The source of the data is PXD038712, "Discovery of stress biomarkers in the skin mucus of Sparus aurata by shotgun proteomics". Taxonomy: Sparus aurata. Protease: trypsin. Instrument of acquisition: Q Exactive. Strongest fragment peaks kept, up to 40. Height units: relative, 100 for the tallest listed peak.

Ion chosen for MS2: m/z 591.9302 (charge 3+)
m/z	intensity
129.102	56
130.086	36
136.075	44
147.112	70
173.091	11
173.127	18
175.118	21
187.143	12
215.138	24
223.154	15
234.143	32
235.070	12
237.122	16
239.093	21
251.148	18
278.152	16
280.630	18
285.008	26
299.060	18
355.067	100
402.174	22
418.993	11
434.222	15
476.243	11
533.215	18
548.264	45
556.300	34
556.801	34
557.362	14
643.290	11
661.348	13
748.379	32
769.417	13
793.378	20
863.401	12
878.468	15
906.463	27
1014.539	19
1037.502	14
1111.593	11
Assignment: TYHMYNTDSINAESK
Confidence: confident, 99%
Calculated monoisotopic mass: 1772.7676 Da
Precursor mass error: +0.7 ppm
Intensity explained: 43%
Cleavages seen: 9 of 14
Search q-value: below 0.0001
Species: Sparus aurata
Measured neutral mass: 1772.769 Da
Peak annotations:
y1 147.112
y2 234.143
y4 434.222
y5 548.264
y6 661.348
y7 748.379
y8 863.401
b3 402.174
b4 533.215
y1-H2O 129.102
y1-NH3 130.086
y3-H2O^2+ 173.091
a2 237.122
imm. Y 136.075